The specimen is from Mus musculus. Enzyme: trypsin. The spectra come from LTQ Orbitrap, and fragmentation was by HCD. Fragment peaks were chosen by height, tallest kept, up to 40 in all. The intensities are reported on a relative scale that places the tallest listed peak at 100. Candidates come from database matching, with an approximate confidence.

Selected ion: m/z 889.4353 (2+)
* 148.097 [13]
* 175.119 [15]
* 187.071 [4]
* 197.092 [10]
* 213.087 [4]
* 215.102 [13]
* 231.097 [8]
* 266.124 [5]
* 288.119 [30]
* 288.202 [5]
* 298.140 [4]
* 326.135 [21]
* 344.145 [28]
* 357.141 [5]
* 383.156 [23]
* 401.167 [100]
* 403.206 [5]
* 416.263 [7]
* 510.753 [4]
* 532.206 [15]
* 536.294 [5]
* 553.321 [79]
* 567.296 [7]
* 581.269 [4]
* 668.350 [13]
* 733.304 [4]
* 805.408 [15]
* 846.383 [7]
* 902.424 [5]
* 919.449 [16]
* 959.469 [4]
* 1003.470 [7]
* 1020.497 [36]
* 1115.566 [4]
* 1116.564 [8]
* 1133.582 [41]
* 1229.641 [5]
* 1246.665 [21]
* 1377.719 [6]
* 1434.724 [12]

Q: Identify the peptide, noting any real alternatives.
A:
  [Acetyl]-ATEGMILTNHDHQIR, 99%

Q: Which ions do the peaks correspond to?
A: {"401.17": "b4", "553.32": "y4", "1133.58": "y9", "1020.50": "y8", "288.12": "TEG internal", "344.15": "b3", "383.16": "b4-H2O", "326.14": "b3-H2O", "1246.67": "y10", "919.45": "y7", "175.12": "y1", "532.21": "b5", "805.41": "y6", "215.10": "b2", "668.35": "y5", "1434.72": "y12", "197.09": "b2-H2O", "1116.56": "y9-NH3", "231.10": "TE internal", "416.26": "y3", "1003.47": "y8-NH3", "567.30": "y9++", "1377.72": "y11", "902.42": "y7-NH3", "288.20": "y2", "536.29": "y4-NH3", "266.12": "HQ internal", "1229.64": "y10-NH3", "187.07": "EG internal", "1115.57": "y9-H2O", "510.75": "y8++", "213.09": "TE-H2O internal"}

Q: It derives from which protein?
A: Gephyrin (Gphn, Q8BUV3), residues 2 to 16.

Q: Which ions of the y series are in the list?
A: y1, y2, y3, y4, y5, y6, y7, y8, y9, y10, y11 and y12.